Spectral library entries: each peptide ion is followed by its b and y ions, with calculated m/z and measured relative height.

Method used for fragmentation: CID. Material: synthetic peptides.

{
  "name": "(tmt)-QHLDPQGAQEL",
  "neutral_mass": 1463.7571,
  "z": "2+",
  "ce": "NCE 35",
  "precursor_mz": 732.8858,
  "mz_values": [358.23,389.20,460.24,474.76,495.29,503.27,517.26,538.79,602.82,608.37,645.32,667.34,723.40,742.37,820.45,857.40,948.51,970.48,1005.53,1076.57,1107.54,1204.63],
  "intensity_values": [3,3,1,5,5,7,2,17,35,15,4,100,59,27,1,7,16,2,5,19,2,1],
  "annotation": ["b1","y3","y4","b6++","b2","b7++","y5","b8++","b9++","b3","y6","b10++","b4","y7","b5","y8","b6","y9","b7","b8","y10","b9"]
}

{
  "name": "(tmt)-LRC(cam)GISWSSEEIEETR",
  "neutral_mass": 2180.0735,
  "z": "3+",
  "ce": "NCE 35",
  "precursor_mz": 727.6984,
  "mz_values": [276.17,330.20,343.25,358.71,388.69,405.21,415.25,453.21,458.77,496.73,499.36,534.25,540.25,551.81,595.32,633.29,638.84,647.34,659.39,676.80,703.36,716.41,733.34,761.85,767.88,776.38,824.42,829.49,841.87,888.94,905.42,916.52,919.92,953.46,992.45,1003.99,1079.49,1102.60,1189.63,1265.56,1276.67,1352.60],
  "intensity_values": [25,3,4,4,3,10,6,3,8,1,4,17,3,14,19,3,11,33,6,4,38,8,1,1,86,17,29,8,1,60,26,8,6,100,22,39,26,3,3,4,1,4],
  "annotation": ["y2","b3++","b1","b4++","y6++","y3","b5++","y7++","b6++","y8++","b2","y4","y9++","b7++","b8++","y10++","b9++","y5","b3","y11++","b10++","b4","y12++","y13++","b11++","y6","b12++","b5","y14++","b13++","y7","b6","y15++","b14++","y8","b15++","y9","b7","b8","y10","b9","y11"]
}

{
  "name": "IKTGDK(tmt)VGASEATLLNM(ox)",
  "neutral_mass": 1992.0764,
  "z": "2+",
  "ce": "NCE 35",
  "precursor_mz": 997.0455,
  "mz_values": [393.18,506.26,550.34,593.85,607.31,658.37,678.35,693.89,744.42,800.96,807.39,825.93,857.50,872.54,876.46,894.42,914.52,940.50,965.46,971.61,1028.63,1099.67,1121.55,1186.70,1315.74,1386.78,1487.83,1600.91,1650.86,1713.99],
  "intensity_values": [3,2,2,2,2,11,1,17,54,49,1,1,70,22,1,2,100,1,75,7,2,7,3,3,7,9,7,10,1,8],
  "annotation": ["y3","y4","b9++","b10++","y5","b11++","y6","b12++","b13++","b14++","y7","y14++","b15++","b6","y15++","y8","b16++","y16++","y9","b7","b8","b9","y11","b10","b11","b12","b13","b14","y14","b15"]
}

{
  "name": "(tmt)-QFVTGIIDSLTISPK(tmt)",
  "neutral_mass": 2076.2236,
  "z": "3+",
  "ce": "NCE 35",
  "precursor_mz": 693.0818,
  "mz_values": [376.28,473.33,560.36,601.86,604.37,658.41,673.44,686.92,705.41,762.43,774.49,875.52,988.60,1103.63,1303.75],
  "intensity_values": [7,100,100,1,4,1,16,6,1,1,13,9,4,3,1],
  "annotation": ["y1","y2","y3","y9++","b3","y10++","y4","y11++","b4","b5","y5","b6","b7","b8","b10"]
}

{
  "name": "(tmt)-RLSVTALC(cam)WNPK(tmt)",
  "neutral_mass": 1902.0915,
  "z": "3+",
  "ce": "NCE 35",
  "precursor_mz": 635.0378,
  "mz_values": [237.17,294.19,343.23,376.28,386.27,387.23,393.76,429.27,467.24,473.33,485.82,499.36,523.79,559.30,565.83,586.39,587.37,609.83,658.87,659.36,685.46,702.88,715.89,759.42,764.42,773.45,786.50,857.54,933.48,970.62,1130.66,1316.73,1430.78],
  "intensity_values": [4,1,2,28,2,2,1,9,2,100,17,1,1,2,51,21,30,5,24,17,3,2,78,4,13,22,5,7,6,9,6,2,2],
  "annotation": ["y2++","y3++","b4++","y1","b1","y4++","b5++","b6++","y5++","y2","b7++","b2","y6++","y7++","b8++","b3","y3","y8++","b9++","y9++","b4","y10++","b10++","y11++","b11++","y4","b5","b6","y5","b7","b8","b9","b10"]
}

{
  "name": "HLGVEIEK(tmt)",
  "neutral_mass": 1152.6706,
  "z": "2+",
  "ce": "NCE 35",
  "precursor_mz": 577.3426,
  "mz_values": [251.15,308.17,374.23,376.28,407.24,505.32,508.81,536.28,618.40,649.37,747.45,778.41,846.51,903.53,1016.62],
  "intensity_values": [43,5,1,20,21,29,8,15,27,14,42,9,10,100,8],
  "annotation": ["b2","b3","y4++","y1","b4","y2","y7++","b5","y3","b6","y4","b7","y5","y6","y7"]
}

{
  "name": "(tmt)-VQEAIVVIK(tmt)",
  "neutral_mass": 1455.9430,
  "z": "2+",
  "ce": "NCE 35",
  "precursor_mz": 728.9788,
  "mz_values": [329.24,376.28,457.30,489.36,586.34,588.43,657.38,687.50,770.46,800.58,869.53,871.62,968.60,1000.66,1081.68,1128.72],
  "intensity_values": [34,67,22,72,60,71,66,96,95,34,92,61,100,31,49,59],
  "annotation": ["b1","y1","b2","y2","b3","y3","b4","y4","b5","y5","b6","y6","b7","y7","b8","y8"]
}

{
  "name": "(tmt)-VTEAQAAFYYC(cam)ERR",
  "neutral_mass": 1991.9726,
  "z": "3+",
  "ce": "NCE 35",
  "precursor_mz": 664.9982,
  "mz_values": [230.63,310.65,329.24,331.22,392.18,430.29,473.71,547.25,559.33,582.77,618.28,620.29,630.37,682.31,717.83,758.42,782.35,783.36,829.46,832.88,900.50,909.94,946.42,1047.57,1093.49,1210.63,1373.69,1662.77,1664.75],
  "intensity_values": [25,4,14,18,2,14,14,14,73,12,8,12,49,6,43,37,12,8,27,92,43,100,6,24,4,8,2,12,4],
  "annotation": ["y3++","y4++","b1","y2","y5++","b2","y6++","y7++","b3","y8++","y9++","y4","b4","y10++","y11++","b5","y12++","y5","b6","y13++","b7","b13++","y6","b8","y7","b9","b10","b12","y13"]
}

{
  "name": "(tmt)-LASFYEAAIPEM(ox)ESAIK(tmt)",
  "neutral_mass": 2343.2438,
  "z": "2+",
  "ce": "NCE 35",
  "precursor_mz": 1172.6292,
  "mz_values": [376.28,414.29,489.36,501.32,647.43,648.39,811.46,923.51,940.50,1011.53,1082.57,1149.60,1195.66,1262.69,1333.72,1404.76,1421.75,1533.80,1696.87,1697.83,1930.97,1968.98],
  "intensity_values": [6,2,4,2,6,8,8,2,24,26,74,100,84,14,10,8,2,4,4,4,2,2],
  "annotation": ["y1","b2","y2","b3","y4","b4","b5","y6","b6","b7","b8","y8","b9","y9","y10","y11","b11","y12","y13","b13","y15","b16"]
}